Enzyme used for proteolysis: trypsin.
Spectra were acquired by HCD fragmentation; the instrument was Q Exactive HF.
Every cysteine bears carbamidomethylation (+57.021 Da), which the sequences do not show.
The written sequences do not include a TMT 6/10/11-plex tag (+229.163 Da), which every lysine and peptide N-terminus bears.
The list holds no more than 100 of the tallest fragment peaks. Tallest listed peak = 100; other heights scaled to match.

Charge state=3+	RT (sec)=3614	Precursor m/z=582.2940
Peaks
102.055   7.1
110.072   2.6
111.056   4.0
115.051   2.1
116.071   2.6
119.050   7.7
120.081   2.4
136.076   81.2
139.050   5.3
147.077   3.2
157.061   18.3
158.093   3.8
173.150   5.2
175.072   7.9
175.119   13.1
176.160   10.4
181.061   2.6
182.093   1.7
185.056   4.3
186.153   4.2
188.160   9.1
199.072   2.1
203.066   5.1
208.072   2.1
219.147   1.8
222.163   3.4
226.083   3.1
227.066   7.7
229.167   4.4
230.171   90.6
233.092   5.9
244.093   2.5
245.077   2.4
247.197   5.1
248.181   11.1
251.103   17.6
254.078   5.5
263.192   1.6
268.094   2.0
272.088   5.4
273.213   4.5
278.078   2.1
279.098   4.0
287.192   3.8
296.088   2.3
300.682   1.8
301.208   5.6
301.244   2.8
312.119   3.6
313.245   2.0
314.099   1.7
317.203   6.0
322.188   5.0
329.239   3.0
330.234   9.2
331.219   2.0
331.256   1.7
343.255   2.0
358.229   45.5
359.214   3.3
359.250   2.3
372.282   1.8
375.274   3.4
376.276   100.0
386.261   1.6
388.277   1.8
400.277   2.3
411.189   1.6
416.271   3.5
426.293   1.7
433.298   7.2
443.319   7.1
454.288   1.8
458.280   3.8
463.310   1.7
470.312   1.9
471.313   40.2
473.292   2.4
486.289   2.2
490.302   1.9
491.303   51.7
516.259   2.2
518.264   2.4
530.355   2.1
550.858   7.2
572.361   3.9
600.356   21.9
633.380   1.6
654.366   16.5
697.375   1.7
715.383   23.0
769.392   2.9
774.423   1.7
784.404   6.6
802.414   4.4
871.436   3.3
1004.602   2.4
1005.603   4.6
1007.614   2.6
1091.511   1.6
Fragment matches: 102.055 Imm-E, 136.076 Imm-Y, 147.077 int(SS-28), 157.061 int(SS-18), 175.072 int(SS), 185.056 int(DS-18), 203.066 int(DS), 227.066 int(ED-18), 230.171 whole tag, 245.077 int(ED), 251.103 int(DY-28), 279.098 int(DY), 330.234 a1, 358.229 b1, 359.250 y1-17, 376.276 y1, 443.319 a2, 454.288 b2-17, 471.313 b2, 473.292 y2-18, 491.303 y2, 572.361 a3, 600.356 b3, 654.366 y3, 697.375 b4-18, 715.383 b4, 769.392 y4, 774.423 a5, 784.404 b5-18, 802.414 b5, 871.436 b6-18, 1091.511 b8
Suggested sequence: QIEDSSSDYDK (confidence 0.99)
Mods: only the fixed ones
Theoretical neutral mass: 1743.8569 Da
Mass error: +1.9 ppm
Matched intensity: 71%
Cleavages seen: 9 of 10
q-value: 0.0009
Order taken from the database: none